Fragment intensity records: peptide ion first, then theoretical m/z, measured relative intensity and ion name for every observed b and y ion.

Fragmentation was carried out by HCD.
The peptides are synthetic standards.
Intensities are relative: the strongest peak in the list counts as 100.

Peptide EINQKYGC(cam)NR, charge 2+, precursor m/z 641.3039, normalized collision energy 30
mass:175.119 | int:9 | id:y1
mass:243.134 | int:11 | id:b2
mass:357.177 | int:7 | id:b3
mass:399.190 | int:4 | id:y6++
mass:449.193 | int:2 | id:y3
mass:463.219 | int:3 | id:y7++
mass:485.235 | int:4 | id:b4
mass:506.214 | int:56 | id:y4
mass:520.241 | int:49 | id:y8++
mass:576.783 | int:21 | id:y9++
mass:669.277 | int:100 | id:y5
mass:776.394 | int:4 | id:b6
mass:797.372 | int:46 | id:y6
mass:925.431 | int:28 | id:y7
mass:1039.474 | int:24 | id:y8

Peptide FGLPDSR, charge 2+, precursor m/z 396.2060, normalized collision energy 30
mass:175.119 | int:8 | id:y1
mass:205.097 | int:34 | id:b2
mass:237.619 | int:23 | id:y4++
mass:262.151 | int:100 | id:y2
mass:294.161 | int:3 | id:y5++
mass:318.181 | int:2 | id:b3
mass:377.178 | int:9 | id:y3
mass:474.231 | int:86 | id:y4
mass:587.315 | int:10 | id:y5
mass:644.336 | int:36 | id:y6

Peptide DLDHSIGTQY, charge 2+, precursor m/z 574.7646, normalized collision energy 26
mass:182.081 | int:100 | id:y1
mass:229.118 | int:8 | id:b2
mass:310.140 | int:27 | id:y2
mass:344.145 | int:2 | id:b3
mass:369.674 | int:3 | id:b7++
mass:411.187 | int:48 | id:y3
mass:420.198 | int:23 | id:b8++
mass:468.209 | int:7 | id:y4
mass:481.204 | int:10 | id:b4
mass:484.228 | int:19 | id:b9++
mass:568.236 | int:21 | id:b5
mass:581.293 | int:1 | id:y5
mass:681.320 | int:45 | id:b6
mass:738.342 | int:45 | id:b7
mass:805.384 | int:1 | id:y7
mass:839.389 | int:46 | id:b8
mass:920.411 | int:6 | id:y8
mass:967.448 | int:62 | id:b9

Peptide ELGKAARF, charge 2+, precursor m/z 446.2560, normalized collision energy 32
mass:166.086 | int:3 | id:y1
mass:243.134 | int:5 | id:b2
mass:296.682 | int:7 | id:y5++
mass:322.187 | int:3 | id:y2
mass:325.193 | int:21 | id:y6++
mass:363.716 | int:37 | id:b7++
mass:381.735 | int:20 | id:y7++
mass:393.224 | int:21 | id:y3
mass:428.250 | int:3 | id:b4
mass:464.262 | int:87 | id:y4
mass:592.357 | int:15 | id:y5
mass:649.378 | int:100 | id:y6
mass:726.426 | int:2 | id:b7
mass:762.462 | int:3 | id:y7

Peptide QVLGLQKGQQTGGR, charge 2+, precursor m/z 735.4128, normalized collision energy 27
mass:175.119 | int:2 | id:y1
mass:228.134 | int:31 | id:b2
mass:289.162 | int:7 | id:y3
mass:341.218 | int:12 | id:b3
mass:390.210 | int:10 | id:y4
mass:398.240 | int:12 | id:b4
mass:480.254 | int:3 | id:y9++
mass:511.324 | int:12 | id:b5
mass:518.268 | int:9 | id:y5
mass:565.307 | int:31 | id:y11++
mass:621.849 | int:100 | id:y12++
mass:639.382 | int:7 | id:b6
mass:646.327 | int:7 | id:y6
mass:671.383 | int:13 | id:y13++
mass:703.348 | int:74 | id:y7
mass:767.477 | int:6 | id:b7
mass:831.443 | int:46 | id:y8
mass:959.502 | int:46 | id:y9
mass:1072.586 | int:12 | id:y10
mass:1080.616 | int:3 | id:b10
mass:1129.607 | int:48 | id:y11
mass:1242.691 | int:44 | id:y12

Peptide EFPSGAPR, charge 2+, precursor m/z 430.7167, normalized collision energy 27
mass:175.119 | int:1 | id:y1
mass:272.172 | int:4 | id:y2
mass:277.118 | int:4 | id:b2
mass:292.661 | int:100 | id:y6++
mass:343.209 | int:1 | id:y3
mass:366.195 | int:1 | id:y7++
mass:400.230 | int:14 | id:y4
mass:487.262 | int:32 | id:y5
mass:584.315 | int:52 | id:y6

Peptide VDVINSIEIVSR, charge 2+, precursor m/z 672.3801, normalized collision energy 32
mass:175.119 | int:8 | id:y1
mass:215.103 | int:44 | id:b2
mass:262.151 | int:12 | id:y2
mass:314.171 | int:71 | id:b3
mass:361.219 | int:12 | id:y3
mass:427.255 | int:5 | id:b4
mass:474.303 | int:17 | id:y4
mass:541.298 | int:2 | id:b5
mass:603.346 | int:33 | id:y5
mass:628.330 | int:1 | id:b6
mass:716.430 | int:23 | id:y6
mass:803.462 | int:39 | id:y7
mass:917.505 | int:100 | id:y8
mass:1030.589 | int:40 | id:y9
mass:1129.658 | int:8 | id:y10
mass:1244.684 | int:5 | id:y11

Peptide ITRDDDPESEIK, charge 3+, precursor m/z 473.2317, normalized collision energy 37
mass:147.113 | int:35 | id:y1
mass:215.139 | int:5 | id:b2
mass:260.197 | int:42 | id:y2
mass:351.687 | int:17 | id:y6++
mass:358.664 | int:6 | id:b6++
mass:389.239 | int:5 | id:y3
mass:476.271 | int:37 | id:y4
mass:486.267 | int:4 | id:b4
mass:601.294 | int:22 | id:b5
mass:605.314 | int:20 | id:y5
mass:652.802 | int:16 | id:y11++
mass:702.367 | int:30 | id:y6
mass:716.321 | int:100 | id:b6
mass:813.374 | int:3 | id:b7
mass:1158.491 | int:2 | id:b10